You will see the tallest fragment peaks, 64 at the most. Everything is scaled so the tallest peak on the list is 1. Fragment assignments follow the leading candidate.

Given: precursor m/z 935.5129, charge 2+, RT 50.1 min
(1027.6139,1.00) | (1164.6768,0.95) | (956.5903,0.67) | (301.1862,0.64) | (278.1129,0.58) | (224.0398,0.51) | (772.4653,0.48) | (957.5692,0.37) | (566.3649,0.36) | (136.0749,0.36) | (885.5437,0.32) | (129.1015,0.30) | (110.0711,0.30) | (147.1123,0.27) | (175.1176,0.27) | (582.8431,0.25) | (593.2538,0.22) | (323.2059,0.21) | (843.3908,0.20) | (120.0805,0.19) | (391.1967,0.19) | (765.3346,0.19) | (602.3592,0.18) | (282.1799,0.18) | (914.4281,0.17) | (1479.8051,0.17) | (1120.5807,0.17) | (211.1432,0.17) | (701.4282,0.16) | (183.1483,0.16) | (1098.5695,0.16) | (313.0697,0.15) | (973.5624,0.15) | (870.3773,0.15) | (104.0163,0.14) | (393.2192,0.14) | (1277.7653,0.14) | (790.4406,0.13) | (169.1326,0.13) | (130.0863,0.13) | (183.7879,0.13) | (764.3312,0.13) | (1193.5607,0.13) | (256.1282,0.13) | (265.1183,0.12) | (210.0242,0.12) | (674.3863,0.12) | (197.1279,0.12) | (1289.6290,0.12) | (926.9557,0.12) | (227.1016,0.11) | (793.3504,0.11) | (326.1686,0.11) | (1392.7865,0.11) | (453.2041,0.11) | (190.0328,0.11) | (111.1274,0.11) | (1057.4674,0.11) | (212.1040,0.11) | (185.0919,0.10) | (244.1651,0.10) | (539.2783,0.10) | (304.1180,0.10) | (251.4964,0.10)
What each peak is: 110.0711 = Imm-H, 136.0749 = Imm-Y, 175.1176 = y1, 278.1129 = b2, 391.1967 = b3, 453.2041 = internal-SDIH, 582.8431 = y11^2, 593.2538 = b5, 602.3592 = y5, 701.4282 = y6, 772.4653 = y7, 843.3908 = b7, 885.5437 = y8, 914.4281 = b8, 956.5903 = y9, 1027.6139 = y10, 1098.5695 = b10, 1164.6768 = y11, 1277.7653 = y12, 1392.7865 = y13, 1479.8051 = y14
Putative peptide: YNLSDIHAAIAVVQLSR (0.99)
Modified residues: none
Elemental formula: C83H136N24O25
Calculated mass: 1869.0108 Da
Precursor mass error: +0.2 ppm

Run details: The protease here was trypsin. Instrument for these spectra: Q Exactive HF.